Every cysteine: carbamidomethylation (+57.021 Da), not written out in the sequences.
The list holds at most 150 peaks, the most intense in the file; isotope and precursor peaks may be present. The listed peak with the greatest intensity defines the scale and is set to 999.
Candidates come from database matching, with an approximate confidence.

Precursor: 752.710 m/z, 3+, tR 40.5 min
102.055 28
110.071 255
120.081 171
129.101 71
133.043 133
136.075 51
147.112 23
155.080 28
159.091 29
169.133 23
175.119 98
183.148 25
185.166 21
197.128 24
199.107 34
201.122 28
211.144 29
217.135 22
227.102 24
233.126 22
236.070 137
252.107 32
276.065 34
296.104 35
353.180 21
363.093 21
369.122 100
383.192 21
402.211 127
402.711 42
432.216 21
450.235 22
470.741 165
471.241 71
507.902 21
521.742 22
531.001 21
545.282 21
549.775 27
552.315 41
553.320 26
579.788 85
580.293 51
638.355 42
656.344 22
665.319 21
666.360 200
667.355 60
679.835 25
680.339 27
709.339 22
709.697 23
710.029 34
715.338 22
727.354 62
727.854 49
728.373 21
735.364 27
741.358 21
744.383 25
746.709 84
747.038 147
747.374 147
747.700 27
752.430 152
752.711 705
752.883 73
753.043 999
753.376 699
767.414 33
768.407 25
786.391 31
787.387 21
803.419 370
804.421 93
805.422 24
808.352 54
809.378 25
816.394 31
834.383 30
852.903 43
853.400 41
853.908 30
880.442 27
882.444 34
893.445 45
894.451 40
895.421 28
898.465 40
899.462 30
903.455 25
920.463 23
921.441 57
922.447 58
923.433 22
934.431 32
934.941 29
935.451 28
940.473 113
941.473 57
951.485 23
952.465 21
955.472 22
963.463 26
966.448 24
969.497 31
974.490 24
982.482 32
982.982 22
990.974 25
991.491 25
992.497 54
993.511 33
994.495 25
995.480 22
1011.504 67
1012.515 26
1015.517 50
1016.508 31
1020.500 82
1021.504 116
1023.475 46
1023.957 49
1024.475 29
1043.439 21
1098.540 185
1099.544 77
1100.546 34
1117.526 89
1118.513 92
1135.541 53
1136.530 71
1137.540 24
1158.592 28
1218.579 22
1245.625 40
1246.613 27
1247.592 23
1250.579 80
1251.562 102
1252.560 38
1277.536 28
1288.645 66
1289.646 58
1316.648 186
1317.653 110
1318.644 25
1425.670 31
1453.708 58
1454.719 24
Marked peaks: 175.119 -> y1; 552.315 -> y4; 666.360 -> y5; 803.419 -> y6; 402.211 -> y6 2+; 940.473 -> y7; 470.741 -> y7 2+; 1011.504 -> y8; 1158.592 -> y9; 579.788 -> y9 2+; 679.835 -> y11 2+; 709.697 -> y17 3+; 656.344 -> b5; 898.465 -> b7; 969.497 -> b8; 1098.540 -> b9; 549.775 -> b9 2+; 1245.625 -> b10; 1316.648 -> b11; 1453.708 -> b12; 727.354 -> b12 2+; 852.903 -> b14 2+; 934.431 -> b15 2+; 990.974 -> b16 2+; 786.391 -> y6-NH3; 922.447 -> y7-H2O; 923.433 -> y7-NH3; 994.495 -> y8-NH3; 735.364 -> y12-H2O 2+; 991.491 -> y16-NH3 2+; 353.180 -> b3-H2O; 880.442 -> b7-H2O; 951.485 -> b8-H2O; 952.465 -> b8-NH3; 982.482 -> b16-NH3 2+; 102.055 -> a1; 1288.645 -> a11; 746.709 -> parent-H2O 3+; 747.038 -> parent-NH3 3+; 752.711 -> parent 3+; 252.107 -> HN internal; 110.071 -> immonium H; 120.081 -> immonium F; 136.075 -> immonium Y; 402.711 -> y6 2+ iso1; 471.241 -> y7 2+ iso1; 553.320 -> y4 iso1; 580.293 -> y9 2+ iso1; 680.339 -> y11 2+ iso1; 710.029 -> y17 3+ iso1; 727.854 -> b12 2+ iso1; 747.374 -> parent-NH3 3+ iso1; 753.043 -> parent 3+ iso1; 753.376 -> parent 3+ iso2; 787.387 -> y6-NH3 iso1; 804.421 -> y6 iso1; 805.422 -> y6 iso2; 853.400 -> b14 2+ iso1; 853.908 -> b14 2+ iso2; 899.462 -> b7 iso1; 934.941 -> b15 2+ iso1; 935.451 -> b15 2+ iso2; 941.473 -> y7 iso1; 982.982 -> b16-NH3 2+ iso1; 1012.515 -> y8 iso1; 1099.544 -> b9 iso1; 1100.546 -> b9 iso2; 1289.646 -> a11 iso1; 1317.653 -> b11 iso1; 1454.719 -> b12 iso1
Proposed peptide: EQLRELEAEFAHHNYLTR (almost certain, 99%)
Mods: none
Formula: C99H150N30O31
Intensity explained: 67%
Residues whose order the peaks leave open: Q2-E5, L6-E7

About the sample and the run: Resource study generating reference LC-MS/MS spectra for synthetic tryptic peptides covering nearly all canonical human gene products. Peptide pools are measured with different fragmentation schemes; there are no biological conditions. Sample details: run type: standard. Fragmentation: HCD. Sample: chemically synthesised peptides.